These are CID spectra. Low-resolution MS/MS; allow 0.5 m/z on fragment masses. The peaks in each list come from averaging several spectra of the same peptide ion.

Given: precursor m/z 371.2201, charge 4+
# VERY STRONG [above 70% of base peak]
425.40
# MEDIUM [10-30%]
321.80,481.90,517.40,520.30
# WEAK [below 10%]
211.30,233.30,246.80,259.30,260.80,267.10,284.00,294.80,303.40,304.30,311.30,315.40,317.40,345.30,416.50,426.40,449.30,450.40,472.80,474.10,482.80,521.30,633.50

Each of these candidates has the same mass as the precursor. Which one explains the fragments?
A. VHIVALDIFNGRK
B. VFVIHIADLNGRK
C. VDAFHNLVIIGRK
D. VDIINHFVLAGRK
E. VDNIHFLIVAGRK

A - VHIVALDIFNGRK. Series b and y, matched ions: 14 for A, 3 for B, 2 for C, 3 for D and 3 for E.

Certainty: 0.99
Peak identities:
260.80  b5^2+
303.40  y2
311.30  y5^2+
317.40  b6^2+
321.80  y8^3+
425.40  y7^2+
449.30  b4
450.40  b4 M+1
474.10  y4
481.90  y8^2+
517.40  y9^2+
520.30  b5
521.30  b5 M+1